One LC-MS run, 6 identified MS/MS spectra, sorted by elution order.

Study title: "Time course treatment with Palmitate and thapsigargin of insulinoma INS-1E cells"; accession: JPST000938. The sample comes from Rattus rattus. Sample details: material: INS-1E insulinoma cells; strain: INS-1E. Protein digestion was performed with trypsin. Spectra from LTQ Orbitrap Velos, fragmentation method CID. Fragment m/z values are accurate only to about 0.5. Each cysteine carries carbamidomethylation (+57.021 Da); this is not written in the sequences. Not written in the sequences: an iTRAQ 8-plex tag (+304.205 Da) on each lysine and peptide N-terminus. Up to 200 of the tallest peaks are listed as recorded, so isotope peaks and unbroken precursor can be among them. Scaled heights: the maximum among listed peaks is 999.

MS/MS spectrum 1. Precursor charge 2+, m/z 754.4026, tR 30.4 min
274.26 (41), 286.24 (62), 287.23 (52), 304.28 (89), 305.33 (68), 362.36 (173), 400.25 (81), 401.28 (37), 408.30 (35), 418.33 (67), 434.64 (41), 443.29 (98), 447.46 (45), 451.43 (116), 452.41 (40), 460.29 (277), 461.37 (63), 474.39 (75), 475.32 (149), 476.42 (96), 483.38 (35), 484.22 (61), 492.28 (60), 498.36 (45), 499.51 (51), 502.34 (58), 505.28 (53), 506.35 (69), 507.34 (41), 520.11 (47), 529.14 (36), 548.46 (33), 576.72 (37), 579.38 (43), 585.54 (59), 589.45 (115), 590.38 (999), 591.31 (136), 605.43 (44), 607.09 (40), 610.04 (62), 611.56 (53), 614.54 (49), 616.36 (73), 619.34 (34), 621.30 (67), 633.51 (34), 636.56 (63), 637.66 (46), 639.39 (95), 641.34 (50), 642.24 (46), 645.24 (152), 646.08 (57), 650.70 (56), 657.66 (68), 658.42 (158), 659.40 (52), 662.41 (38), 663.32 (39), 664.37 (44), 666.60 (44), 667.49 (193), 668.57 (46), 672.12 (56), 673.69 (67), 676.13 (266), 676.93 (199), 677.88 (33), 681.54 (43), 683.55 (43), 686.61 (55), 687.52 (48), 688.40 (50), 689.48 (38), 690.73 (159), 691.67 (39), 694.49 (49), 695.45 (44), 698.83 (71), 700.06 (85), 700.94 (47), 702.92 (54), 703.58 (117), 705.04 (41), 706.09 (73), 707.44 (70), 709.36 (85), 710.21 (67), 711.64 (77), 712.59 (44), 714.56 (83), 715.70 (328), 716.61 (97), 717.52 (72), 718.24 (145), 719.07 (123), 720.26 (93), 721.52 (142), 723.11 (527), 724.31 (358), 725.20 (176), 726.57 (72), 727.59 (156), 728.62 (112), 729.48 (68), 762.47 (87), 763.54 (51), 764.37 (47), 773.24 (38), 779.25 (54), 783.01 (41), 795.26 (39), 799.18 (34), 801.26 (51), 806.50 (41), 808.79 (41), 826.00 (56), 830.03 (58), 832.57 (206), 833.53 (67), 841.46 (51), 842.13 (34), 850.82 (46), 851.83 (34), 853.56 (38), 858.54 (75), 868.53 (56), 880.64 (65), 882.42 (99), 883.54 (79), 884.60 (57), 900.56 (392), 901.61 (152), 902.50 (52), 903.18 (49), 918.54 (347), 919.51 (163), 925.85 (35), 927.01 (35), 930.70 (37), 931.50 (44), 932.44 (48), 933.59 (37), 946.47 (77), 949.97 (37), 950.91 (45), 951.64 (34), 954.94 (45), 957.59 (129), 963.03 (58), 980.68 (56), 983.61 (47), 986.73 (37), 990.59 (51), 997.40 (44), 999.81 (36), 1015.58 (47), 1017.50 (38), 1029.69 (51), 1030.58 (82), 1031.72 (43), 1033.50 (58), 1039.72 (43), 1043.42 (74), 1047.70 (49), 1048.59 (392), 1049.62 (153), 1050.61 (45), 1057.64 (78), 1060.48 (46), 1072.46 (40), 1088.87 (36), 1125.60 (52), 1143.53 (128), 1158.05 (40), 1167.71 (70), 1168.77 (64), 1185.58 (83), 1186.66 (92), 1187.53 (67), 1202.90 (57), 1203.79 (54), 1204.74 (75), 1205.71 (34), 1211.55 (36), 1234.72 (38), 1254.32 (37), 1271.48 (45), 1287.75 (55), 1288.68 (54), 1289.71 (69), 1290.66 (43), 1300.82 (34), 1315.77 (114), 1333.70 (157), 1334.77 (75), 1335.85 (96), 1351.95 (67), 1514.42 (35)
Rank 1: GLDLETDRER (high)
Modified residues: only the fixed ones | Molecular formula: C55[13C]7H106N19[15N]O23 | Backbone bonds with an ion: 8 of 9 | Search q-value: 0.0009
Labelled peaks:
  304.28 y2
  460.29 y3
  918.54 y7
  1033.50 y8
  362.36 b1
  475.32 b2
  590.38 b3
  703.58 b4
  832.57 b5
  1048.59 b7
  1204.74 b8
  1333.70 b9
  667.49 b9++
  443.29 y3-NH3
  1030.58 b7-H2O
  1186.66 b8-H2O
  1315.77 b9-H2O
  658.42 y5-H2O or b9-H2O++
  461.37 y3 M+1
  591.31 b3 M+1
  833.53 b5 M+1
  919.51 y7 M+1
  1031.72 b7-H2O M+1
  1049.62 b7 M+1
  1187.53 b8-H2O M+1
  1205.71 b8 M+1
  1334.77 b9 M+1

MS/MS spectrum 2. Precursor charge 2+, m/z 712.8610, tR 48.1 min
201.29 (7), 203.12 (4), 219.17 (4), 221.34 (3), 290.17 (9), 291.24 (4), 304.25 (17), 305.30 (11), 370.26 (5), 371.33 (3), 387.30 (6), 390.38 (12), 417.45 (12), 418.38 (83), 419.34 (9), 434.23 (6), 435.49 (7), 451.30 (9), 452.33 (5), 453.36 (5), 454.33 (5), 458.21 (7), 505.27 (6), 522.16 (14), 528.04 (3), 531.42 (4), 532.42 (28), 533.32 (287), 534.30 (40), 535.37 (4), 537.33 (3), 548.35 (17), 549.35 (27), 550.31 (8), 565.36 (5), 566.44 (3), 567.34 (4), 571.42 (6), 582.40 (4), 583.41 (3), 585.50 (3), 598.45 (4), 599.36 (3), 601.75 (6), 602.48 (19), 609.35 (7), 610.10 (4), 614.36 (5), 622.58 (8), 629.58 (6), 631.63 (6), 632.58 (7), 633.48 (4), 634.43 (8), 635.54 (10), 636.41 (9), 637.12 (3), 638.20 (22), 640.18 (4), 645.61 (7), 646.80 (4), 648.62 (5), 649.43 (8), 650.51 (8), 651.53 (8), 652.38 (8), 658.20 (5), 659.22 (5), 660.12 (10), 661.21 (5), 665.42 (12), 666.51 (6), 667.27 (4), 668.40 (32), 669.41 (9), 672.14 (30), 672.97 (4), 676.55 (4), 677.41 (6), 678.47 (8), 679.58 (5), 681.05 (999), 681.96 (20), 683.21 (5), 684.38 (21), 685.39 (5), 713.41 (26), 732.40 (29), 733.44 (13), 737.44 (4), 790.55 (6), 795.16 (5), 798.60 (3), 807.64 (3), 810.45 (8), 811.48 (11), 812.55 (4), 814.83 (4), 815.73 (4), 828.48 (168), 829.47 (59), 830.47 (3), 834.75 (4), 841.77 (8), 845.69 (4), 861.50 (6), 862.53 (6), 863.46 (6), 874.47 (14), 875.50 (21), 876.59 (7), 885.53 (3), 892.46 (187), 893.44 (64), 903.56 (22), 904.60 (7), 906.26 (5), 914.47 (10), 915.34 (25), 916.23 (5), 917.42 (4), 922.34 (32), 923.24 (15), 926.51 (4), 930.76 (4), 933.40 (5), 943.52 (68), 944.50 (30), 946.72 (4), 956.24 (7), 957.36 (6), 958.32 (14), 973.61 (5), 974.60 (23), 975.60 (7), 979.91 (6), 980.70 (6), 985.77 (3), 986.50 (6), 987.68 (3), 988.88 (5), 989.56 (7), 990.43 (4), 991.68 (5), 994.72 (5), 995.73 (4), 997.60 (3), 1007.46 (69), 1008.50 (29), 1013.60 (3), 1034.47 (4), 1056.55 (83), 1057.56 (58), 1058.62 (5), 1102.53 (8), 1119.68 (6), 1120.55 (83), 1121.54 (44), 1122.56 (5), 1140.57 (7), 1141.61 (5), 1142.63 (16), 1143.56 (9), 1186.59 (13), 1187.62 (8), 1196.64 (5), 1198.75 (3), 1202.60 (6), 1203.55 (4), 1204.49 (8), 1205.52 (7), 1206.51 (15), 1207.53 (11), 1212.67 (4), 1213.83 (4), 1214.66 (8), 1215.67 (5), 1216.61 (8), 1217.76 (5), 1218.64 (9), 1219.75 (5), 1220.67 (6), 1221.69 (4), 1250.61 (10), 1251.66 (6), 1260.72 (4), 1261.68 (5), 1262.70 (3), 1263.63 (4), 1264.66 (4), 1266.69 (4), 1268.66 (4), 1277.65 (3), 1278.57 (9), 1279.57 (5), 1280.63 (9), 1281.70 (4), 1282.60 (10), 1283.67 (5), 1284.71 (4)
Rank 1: LDCPLAM[Oxidation]ER (high)
Modified residues: oxidation on M7 | Molecular formula: C52[13C]7H101N16[15N]O19S2 | Backbone bonds with an ion: 6 of 8 | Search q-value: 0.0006
Labelled peaks:
  732.40 y6
  892.46 y7
  1007.46 y8
  418.38 b1
  533.32 b2
  903.56 b5
  974.60 b6
  1121.54 b7
  419.34 b1 M+1
  534.30 b2 M+1
  733.44 y6 M+1
  893.44 y7 M+1
  904.60 b5 M+1
  975.60 b6 M+1
  1008.50 y8 M+1
  1122.56 b7 M+1

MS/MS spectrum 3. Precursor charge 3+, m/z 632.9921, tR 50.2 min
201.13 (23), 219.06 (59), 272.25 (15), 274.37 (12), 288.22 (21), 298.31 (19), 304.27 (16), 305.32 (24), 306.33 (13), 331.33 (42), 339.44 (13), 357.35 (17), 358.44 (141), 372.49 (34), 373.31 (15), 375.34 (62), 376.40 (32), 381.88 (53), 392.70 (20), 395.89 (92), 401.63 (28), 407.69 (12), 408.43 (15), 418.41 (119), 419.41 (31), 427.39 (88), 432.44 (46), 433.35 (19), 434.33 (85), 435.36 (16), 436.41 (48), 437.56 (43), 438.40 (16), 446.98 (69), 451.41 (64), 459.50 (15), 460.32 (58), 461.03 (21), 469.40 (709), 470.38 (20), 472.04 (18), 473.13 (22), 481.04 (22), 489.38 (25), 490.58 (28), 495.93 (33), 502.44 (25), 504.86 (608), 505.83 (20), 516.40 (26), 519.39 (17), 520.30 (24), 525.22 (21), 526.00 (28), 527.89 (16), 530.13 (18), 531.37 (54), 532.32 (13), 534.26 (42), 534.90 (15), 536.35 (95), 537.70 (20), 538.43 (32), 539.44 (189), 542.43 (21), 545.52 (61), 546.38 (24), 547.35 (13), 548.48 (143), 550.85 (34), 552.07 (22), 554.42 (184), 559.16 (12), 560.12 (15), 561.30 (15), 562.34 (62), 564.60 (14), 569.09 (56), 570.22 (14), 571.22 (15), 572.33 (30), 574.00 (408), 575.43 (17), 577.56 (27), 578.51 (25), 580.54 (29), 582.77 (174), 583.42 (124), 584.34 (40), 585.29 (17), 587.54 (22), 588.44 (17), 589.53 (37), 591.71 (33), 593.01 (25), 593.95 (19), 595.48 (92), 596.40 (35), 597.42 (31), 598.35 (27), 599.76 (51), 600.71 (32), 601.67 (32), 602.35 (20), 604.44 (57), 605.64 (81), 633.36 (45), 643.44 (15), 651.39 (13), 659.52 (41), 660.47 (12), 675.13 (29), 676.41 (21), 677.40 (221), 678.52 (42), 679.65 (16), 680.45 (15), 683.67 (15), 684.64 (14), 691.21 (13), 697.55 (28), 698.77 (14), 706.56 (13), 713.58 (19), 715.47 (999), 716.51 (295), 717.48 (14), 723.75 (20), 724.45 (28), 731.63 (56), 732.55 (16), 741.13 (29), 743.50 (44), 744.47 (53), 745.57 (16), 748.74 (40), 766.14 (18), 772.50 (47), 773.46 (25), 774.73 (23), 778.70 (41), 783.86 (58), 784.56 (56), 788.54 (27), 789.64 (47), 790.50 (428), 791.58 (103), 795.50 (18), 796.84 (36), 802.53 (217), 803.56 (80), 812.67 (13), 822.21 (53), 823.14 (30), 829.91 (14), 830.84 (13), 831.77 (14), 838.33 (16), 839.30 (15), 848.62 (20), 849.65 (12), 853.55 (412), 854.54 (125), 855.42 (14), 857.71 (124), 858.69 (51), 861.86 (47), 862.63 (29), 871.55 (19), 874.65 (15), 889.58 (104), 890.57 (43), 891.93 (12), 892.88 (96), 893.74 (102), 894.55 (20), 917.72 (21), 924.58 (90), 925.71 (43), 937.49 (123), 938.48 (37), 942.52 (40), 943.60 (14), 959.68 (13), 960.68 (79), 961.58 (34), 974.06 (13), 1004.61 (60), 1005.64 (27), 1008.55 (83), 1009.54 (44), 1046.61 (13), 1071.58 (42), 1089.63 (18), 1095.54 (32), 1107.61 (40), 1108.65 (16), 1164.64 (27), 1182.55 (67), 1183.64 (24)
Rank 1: EQDIM[Oxidation]ASSPSLSGVR (high)
Modified residues: oxidation on M5 | Molecular formula: C71[13C]7H133N22[15N]O29S | Backbone bonds with an ion: 11 of 14 | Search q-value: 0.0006
Labelled peaks:
  331.33 y3
  418.41 y4
  531.37 y5
  715.47 y7
  358.44 y7++
  802.53 y8
  889.58 y9
  1107.61 y11
  554.42 y11++
  434.33 b1
  562.34 b2
  677.40 b3
  790.50 b4
  395.89 b4++
  937.49 b5
  469.40 b5++
  1008.55 b6
  504.86 b6++
  1095.54 b7
  548.48 b7++
  1182.55 b8
  772.50 b4-H2O
  539.44 b7-H2O++
  582.77 b8-H2O++
  419.41 y4 M+1
  435.36 b1 M+1
  532.32 y5 M+1
  678.52 b3 M+1
  716.51 y7 M+1
  791.58 b4 M+1
  803.56 y8 M+1
  890.57 y9 M+1
  938.48 b5 M+1
  1009.54 b6 M+1
  1108.65 y11 M+1
  1183.64 b8 M+1

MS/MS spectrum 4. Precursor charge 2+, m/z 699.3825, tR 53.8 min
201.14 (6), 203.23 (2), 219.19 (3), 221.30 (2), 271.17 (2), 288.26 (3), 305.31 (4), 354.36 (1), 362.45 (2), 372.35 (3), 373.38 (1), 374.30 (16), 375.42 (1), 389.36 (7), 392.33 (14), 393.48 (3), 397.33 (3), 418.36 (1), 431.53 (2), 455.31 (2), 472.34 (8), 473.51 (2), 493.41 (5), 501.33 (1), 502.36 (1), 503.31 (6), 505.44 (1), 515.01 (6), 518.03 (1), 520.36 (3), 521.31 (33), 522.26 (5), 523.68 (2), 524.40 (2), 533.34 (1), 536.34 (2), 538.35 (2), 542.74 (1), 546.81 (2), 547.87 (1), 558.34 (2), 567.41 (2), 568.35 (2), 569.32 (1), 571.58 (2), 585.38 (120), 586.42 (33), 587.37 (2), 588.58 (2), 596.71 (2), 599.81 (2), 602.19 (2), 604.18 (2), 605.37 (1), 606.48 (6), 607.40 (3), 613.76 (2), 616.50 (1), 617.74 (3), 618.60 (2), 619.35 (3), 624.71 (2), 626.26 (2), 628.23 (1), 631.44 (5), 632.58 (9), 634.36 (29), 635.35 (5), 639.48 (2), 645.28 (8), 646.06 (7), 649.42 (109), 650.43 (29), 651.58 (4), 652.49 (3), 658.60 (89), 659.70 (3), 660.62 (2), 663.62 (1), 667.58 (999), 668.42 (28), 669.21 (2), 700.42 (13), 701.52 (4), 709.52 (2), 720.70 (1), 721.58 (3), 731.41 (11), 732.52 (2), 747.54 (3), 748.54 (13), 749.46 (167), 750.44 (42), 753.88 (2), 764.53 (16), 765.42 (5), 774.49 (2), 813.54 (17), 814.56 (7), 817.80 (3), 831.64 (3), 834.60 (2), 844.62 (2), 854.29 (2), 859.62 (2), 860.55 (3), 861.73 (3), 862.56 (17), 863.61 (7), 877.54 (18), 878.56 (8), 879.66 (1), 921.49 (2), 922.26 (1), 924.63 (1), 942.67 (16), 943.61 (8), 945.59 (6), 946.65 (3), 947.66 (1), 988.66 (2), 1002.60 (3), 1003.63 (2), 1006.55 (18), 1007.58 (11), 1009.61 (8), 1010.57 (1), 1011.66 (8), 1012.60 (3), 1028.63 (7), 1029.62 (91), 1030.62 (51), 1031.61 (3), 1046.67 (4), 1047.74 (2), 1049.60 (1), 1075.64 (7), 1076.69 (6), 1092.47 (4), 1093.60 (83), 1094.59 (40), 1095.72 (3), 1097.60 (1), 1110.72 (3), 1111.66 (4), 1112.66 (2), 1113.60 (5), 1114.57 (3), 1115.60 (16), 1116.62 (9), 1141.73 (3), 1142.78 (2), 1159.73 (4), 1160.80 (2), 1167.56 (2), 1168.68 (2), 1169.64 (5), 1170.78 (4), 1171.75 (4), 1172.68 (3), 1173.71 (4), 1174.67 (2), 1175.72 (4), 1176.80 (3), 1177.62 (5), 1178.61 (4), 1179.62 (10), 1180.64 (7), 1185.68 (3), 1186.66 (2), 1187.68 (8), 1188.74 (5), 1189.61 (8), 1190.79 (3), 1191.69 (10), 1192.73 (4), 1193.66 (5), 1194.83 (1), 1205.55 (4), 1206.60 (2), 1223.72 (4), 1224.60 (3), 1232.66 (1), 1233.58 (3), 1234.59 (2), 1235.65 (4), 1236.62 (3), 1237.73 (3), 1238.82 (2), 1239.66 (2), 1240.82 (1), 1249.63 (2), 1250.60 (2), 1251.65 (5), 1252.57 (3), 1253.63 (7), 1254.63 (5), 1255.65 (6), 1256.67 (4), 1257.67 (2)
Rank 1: SEIDLM[Oxidation]TIR (high)
Modified residues: oxidation on M6 | Molecular formula: C52[13C]7H104N15[15N]O20S | Backbone bonds with an ion: 3 of 8 | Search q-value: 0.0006
Labelled peaks:
  649.42 y5
  521.31 b2
  634.36 b3
  749.46 b4
  1093.60 b7-NH3
  522.26 b2 M+1
  635.35 b3 M+1
  650.43 y5 M+1
  750.44 b4 M+1
  1094.59 b7-NH3 M+1

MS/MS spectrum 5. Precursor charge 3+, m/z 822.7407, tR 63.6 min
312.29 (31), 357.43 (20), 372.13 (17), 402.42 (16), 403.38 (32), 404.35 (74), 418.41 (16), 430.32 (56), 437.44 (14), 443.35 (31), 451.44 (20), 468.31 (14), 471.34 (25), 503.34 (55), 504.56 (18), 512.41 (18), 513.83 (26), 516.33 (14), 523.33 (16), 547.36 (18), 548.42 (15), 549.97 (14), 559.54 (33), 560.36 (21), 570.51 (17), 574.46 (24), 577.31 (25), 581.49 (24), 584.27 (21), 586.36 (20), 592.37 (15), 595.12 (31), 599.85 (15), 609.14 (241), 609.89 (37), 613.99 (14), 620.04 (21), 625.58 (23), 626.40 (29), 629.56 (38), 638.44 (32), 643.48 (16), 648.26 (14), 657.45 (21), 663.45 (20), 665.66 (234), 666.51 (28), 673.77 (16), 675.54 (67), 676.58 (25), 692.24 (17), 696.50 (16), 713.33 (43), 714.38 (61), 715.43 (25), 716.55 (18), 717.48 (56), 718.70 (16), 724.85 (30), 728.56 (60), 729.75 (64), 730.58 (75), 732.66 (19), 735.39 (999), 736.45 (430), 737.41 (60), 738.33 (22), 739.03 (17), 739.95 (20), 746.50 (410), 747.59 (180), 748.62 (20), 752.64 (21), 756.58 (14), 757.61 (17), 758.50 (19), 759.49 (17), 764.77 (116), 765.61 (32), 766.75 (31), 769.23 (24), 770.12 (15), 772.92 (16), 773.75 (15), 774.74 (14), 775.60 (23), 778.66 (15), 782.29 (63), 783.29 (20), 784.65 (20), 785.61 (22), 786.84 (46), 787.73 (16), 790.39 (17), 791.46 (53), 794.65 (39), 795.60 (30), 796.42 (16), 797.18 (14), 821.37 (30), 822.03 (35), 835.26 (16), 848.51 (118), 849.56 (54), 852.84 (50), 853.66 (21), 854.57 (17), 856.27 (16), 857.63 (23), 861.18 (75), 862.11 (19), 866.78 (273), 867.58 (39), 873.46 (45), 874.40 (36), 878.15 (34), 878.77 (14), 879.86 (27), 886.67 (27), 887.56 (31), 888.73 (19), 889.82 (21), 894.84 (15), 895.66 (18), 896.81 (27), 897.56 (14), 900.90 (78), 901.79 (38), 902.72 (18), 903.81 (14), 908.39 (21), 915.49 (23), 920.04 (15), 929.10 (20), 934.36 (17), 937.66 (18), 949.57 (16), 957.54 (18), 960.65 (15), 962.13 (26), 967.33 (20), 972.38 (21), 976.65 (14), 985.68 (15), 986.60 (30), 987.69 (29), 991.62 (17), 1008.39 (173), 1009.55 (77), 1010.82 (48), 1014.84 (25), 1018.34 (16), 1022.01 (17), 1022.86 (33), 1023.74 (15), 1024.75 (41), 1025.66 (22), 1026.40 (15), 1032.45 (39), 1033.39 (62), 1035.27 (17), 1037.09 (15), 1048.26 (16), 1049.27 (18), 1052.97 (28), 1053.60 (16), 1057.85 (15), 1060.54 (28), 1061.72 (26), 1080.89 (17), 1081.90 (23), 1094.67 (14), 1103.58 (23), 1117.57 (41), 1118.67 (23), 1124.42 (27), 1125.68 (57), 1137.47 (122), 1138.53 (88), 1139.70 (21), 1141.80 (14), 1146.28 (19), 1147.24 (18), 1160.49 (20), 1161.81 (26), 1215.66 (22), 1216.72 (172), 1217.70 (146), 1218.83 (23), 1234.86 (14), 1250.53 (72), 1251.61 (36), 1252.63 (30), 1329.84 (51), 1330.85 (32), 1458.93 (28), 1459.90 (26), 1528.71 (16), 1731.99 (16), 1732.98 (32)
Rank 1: VVATAPGCGVIECIPDCTSR (high)
Modified residues: only the fixed ones | Molecular formula: C95[13C]7H172N29[15N]O34S3 | Backbone bonds with an ion: 11 of 19 | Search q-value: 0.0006
Labelled peaks:
  735.39 y6
  848.51 y7
  1008.39 y8
  1137.47 y9
  1250.53 y10
  404.35 b1
  503.34 b2
  574.46 b3
  746.50 b5
  1060.54 b8
  1117.57 b9
  1216.72 b10
  609.14 b10++
  1329.84 b11
  665.66 b11++
  1458.93 b12
  866.78 b14++
  657.45 b4-H2O
  728.56 b5-H2O
  736.45 y6 M+1
  747.59 b5 M+1
  849.56 y7 M+1
  1009.55 y8 M+1
  1118.67 b9 M+1
  1138.53 y9 M+1
  1217.70 b10 M+1
  1251.61 y10 M+1
  1330.85 b11 M+1
  1459.90 b12 M+1

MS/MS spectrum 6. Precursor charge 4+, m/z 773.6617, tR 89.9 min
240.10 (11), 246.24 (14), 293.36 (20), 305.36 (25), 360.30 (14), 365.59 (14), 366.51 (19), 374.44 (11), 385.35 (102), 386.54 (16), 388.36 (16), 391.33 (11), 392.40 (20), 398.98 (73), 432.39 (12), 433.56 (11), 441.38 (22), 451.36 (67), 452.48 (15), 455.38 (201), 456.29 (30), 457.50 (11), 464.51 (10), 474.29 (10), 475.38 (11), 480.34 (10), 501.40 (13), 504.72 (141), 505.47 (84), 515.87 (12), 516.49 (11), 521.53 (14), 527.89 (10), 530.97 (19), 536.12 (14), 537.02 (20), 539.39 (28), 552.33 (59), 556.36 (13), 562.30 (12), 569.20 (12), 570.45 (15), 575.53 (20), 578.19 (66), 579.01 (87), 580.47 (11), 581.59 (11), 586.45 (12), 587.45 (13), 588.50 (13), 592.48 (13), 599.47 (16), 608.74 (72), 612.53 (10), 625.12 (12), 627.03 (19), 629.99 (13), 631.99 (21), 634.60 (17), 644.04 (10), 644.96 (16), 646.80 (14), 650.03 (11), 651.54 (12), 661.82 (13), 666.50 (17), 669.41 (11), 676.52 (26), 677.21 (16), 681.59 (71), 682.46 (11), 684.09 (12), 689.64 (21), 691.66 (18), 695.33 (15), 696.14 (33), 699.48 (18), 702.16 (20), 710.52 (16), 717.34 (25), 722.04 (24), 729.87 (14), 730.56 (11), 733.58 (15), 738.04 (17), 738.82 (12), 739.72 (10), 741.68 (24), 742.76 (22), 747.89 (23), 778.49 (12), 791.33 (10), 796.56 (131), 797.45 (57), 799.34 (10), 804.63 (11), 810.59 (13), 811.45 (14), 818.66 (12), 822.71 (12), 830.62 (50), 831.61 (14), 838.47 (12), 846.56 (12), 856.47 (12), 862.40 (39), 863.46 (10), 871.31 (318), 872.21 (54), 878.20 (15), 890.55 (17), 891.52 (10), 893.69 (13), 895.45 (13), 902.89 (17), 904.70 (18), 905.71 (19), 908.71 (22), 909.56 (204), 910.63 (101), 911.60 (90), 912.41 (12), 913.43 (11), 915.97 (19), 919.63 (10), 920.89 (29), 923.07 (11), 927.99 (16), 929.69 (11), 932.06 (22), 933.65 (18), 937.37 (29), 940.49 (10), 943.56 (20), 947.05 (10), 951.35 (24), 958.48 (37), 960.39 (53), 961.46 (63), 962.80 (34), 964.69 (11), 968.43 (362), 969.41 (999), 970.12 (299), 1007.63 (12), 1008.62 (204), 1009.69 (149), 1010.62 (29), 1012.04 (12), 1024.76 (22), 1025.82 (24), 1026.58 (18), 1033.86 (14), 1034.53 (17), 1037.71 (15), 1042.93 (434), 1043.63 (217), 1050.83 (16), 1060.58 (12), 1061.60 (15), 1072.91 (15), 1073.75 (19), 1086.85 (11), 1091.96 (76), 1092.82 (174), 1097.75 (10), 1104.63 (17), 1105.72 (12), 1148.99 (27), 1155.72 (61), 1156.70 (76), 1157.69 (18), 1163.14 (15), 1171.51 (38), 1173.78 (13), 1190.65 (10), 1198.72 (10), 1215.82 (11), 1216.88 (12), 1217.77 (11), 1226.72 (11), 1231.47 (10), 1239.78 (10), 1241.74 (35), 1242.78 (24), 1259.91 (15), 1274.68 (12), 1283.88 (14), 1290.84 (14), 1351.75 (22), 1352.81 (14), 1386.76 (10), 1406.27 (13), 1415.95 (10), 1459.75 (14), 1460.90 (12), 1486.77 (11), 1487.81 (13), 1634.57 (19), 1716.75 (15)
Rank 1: SM[Oxidation]EQIVFPVPAICQFLTEETK (high)
Modified residues: oxidation on M2 | Molecular formula: C125[13C]14H223N31[15N]2O41S2 | Backbone bonds with an ion: 12 of 20 | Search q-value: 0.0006
Labelled peaks:
  451.36 y1
  552.33 y2
  681.59 y3
  911.60 y5
  1024.76 y6
  871.31 y12++
  969.41 y14++
  1042.93 y15++
  1148.99 y17++
  392.40 b1
  539.39 b2
  796.56 b4
  909.56 b5
  455.38 b5++
  1008.62 b6
  1155.72 b7
  1351.75 b9
  452.48 y1 M+1
  682.46 y3 M+1
  797.45 b4 M+1
  910.63 b5 M+1
  912.41 y5 M+1
  1009.69 b6 M+1
  1352.81 b9 M+1